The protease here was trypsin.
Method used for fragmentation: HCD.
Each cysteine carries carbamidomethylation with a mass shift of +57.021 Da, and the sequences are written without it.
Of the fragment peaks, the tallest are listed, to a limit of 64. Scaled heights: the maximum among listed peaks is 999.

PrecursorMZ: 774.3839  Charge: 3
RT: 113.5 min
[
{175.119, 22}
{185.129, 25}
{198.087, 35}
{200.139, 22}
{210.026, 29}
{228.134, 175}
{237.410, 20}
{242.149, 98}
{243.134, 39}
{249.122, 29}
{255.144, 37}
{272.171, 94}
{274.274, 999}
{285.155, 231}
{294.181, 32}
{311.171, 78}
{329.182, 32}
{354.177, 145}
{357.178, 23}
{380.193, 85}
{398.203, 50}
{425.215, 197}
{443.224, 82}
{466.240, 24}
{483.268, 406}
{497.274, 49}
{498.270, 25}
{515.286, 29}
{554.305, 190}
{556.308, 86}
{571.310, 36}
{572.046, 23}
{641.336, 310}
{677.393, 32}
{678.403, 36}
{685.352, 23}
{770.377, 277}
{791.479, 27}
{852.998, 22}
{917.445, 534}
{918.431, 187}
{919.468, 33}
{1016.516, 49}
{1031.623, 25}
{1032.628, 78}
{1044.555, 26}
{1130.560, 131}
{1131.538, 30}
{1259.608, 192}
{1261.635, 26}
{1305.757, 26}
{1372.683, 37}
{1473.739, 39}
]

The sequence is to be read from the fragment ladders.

Precursor m/z 774.3839 at 3+ works out to 2320.130 Da neutral mass.

y fragments, read from the C-terminus, starting with one water and one proton (19.018):
y1 175.119: +156.101 = R
y2 272.171: +97.052 = P
y4 483.268: +211.097 = a gap that may be N + P (this step gives no order)
y5 554.305: +71.037 = A
y6 641.336: +87.031 = S
y7 770.377: +129.041 = E
y8 917.445: +147.068 = F
y9 1016.516: +99.071 = V
y10 1130.560: +114.044 = N
y11 1259.608: +129.048 = E
y12 1372.683: +113.075 = L/I
y13 1473.739: +101.056 = T
Final y -> MH+: 847.40 = a gap that this step does not resolve

b series, N-terminal residue first, counted from a proton (1.007):
b2 228.134: +227.127 = a gap that may be A + R, or L/I + N, or Q + V (this step gives no order)
b3 285.155: +57.021 = G
b5 443.224: +158.069 = a gap that may be A + S, or G + T (this step gives no order)
b6 556.308: +113.084 = L/I
b7 685.352: +129.044 = E

b 685.352 plus y 1473.739 differs from the neutral mass plus two protons by 163.05 = Y

Partial sequence: [227.127 Da]G[158.069 Da]LEYTLENVFESA[211.097 Da]PR. Any L could be I.

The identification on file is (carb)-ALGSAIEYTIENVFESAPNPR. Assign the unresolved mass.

(carb)-AL accounts for the 227.127 gap (calc. 227.127).
SA accounts for the 158.069 gap (calc. 158.069).
PN accounts for the 211.097 gap (calc. 211.096).
The peptide's calculated mass is 2320.134 Da.

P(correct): 99%
Peak labels:
175.119: y1
185.129: int AI
200.139: a2
228.134: b2
243.134: int IE
255.144: y2-NH3
272.171: y2
285.155: b3
329.182: int LGSA
354.177: b4-H2O
357.178: int IEN
380.193: int APNP
425.215: b5-H2O
443.224: b5
466.240: y4-NH3
483.268: y4
554.305: y5
556.308: b6
641.336: y6
685.352: b7
770.377: y7
917.445: y8
1016.516: y9
1130.560: y10
1259.608: y11
1372.683: y12
1473.739: y13